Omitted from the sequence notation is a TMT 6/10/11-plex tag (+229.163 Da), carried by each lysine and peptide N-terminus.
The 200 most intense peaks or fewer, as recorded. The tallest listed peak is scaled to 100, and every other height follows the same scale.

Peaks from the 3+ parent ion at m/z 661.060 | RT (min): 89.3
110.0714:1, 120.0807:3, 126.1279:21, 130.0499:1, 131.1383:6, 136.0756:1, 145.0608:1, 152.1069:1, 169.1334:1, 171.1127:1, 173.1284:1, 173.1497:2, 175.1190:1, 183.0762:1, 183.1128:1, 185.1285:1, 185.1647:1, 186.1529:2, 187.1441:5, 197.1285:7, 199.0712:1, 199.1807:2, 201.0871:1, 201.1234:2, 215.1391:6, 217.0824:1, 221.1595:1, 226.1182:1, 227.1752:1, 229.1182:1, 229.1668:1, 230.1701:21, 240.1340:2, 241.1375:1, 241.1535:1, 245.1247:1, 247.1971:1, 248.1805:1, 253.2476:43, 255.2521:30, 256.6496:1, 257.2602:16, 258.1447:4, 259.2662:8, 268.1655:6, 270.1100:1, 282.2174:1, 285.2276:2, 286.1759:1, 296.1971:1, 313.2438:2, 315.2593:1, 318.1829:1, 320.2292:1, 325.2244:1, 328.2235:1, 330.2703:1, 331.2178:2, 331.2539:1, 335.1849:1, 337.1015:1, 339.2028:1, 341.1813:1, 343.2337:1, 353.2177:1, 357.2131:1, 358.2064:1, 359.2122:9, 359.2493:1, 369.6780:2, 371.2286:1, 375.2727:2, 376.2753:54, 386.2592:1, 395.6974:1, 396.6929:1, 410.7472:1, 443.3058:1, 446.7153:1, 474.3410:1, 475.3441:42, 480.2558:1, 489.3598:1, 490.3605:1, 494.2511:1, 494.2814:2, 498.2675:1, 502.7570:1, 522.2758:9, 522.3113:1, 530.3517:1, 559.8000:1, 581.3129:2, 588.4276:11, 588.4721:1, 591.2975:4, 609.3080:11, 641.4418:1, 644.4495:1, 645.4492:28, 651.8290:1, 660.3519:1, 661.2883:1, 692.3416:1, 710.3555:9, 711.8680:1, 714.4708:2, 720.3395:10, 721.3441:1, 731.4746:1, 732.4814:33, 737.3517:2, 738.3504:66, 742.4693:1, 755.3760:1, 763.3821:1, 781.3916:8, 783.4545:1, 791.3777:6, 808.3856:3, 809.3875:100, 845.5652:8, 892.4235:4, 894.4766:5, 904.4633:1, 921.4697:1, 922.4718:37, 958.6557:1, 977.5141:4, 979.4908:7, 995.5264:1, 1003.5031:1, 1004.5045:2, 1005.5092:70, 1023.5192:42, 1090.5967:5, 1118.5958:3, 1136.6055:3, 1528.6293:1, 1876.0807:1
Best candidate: EYSEALTLLSGLVK
Match confidence: near certain
Elemental formula: C85[13C]8H155N17[15N]2O27
Calculated mass: 1980.1549 Da
Share of listed intensity explained: 79%
Cleavages seen: 13 of 13
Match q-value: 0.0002
Protein: 26S proteasome regulatory subunit rpn6 (KIW84_050854, A0A9D4WII6)
Measured neutral mass: 1980.158 Da
Fragment annotation:
b5 809.3875
b7-H2O 1005.5092
b4 738.3504
y1 376.2753
y2 475.3441
b7 1023.5192
b6 922.4718
y5 732.4814
y4 645.4492
tag ion 230.1701
tag reporter 126.1279
b3 609.3080
y3 588.4276
b4-H2O 720.3395
a4 710.3555
b1 359.2122
b2 522.2758
y6 845.5652
a5 781.3916
int. LT-H2O 197.1285
int. ALT-H2O 268.1655
b5-H2O 791.3777
tag reporter 131.1383
int. LT 215.1391
a6 894.4766
int. LT-CO 187.1441
b3-H2O 591.2975
int. LSG 258.1447
b8-H2O 1118.5958
b8 1136.6055
int. LSG-H2O 240.1340
a1 331.2178
a2 494.2814
int. LL-CO 199.1807
int. LS 201.1234
y5-H2O 714.4708
a3 581.3129
b6-H2O 904.4633
int. LL 227.1752
a7 995.5264
y1-NH3 359.2493
int. ALT 286.1759
int. SE-H2O 199.0712
int. LS-H2O 183.1128
int. GL 171.1127
int. AL 185.1285
int. LS-CO 173.1284
y7 958.6557
immonium Y 136.0756
int. LLSG 371.2286
int. EA-H2O 183.0762
int. EA 201.0871
int. SGLV 357.2131
int. SE 217.0824
int. SG 145.0608
y8²⁺ 530.3517
int. LTL 328.2235
b4-H2O iso1 721.3441
int. LSG-H2O iso1 241.1375

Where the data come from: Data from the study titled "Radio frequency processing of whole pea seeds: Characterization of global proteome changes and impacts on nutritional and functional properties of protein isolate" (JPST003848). The sample was sourced from Lathyrus oleraceus subsp. oleraceus. The sample was digested using trypsin. Acquired on Q Exactive.